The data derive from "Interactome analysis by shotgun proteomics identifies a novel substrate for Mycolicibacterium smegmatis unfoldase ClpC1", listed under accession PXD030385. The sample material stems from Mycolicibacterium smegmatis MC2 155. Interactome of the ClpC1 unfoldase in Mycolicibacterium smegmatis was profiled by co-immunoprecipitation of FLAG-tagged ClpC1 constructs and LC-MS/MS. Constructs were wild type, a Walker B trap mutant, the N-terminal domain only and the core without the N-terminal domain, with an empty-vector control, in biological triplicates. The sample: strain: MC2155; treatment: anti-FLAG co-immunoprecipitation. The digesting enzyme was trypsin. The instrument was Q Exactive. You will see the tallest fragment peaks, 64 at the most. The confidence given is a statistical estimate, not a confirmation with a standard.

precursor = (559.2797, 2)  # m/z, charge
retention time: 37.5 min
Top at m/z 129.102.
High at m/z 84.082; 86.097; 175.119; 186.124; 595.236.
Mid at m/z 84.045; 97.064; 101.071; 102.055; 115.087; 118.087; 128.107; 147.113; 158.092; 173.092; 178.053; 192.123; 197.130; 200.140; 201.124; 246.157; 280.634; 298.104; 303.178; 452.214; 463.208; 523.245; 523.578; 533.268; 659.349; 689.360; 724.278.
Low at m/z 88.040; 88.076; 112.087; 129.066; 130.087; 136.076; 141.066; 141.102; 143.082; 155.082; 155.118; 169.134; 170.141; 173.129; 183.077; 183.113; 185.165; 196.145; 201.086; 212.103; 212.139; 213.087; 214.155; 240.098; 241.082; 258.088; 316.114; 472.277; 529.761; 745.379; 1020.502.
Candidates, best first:
1) EADLGVASGNGK - 0.90
Formula: C45H76N14O19
Monoisotopic mass: 1116.5411 Da
Mass error: +3.3 ppm
Explained intensity: 40%
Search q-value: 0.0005
Source protein: 4-hydroxy-3-methylbut-2-en-1-yl diphosphate synthase (flavodoxin) (ispG, I7G6W8)
Residues: 326-337
Taxon: Mycolicibacterium smegmatis
Order not fixed by the main ion series: E1-A2, G5-V6, A7-G11
Assigned peaks: 84.045 is E-18 immonium; 84.082 is K-17 immonium; 86.097 is L/I immonium; 88.040 is D immonium; 102.055 is a1; 129.102 is y1-18; 130.087 is y1-17; 147.113 is y1; 173.092 is a2; 183.077 is b2-18; 186.124 is y2-18; 201.086 is b2; 298.104 is b3-18; 316.114 is b3; 533.268 is y6; 689.360 is y8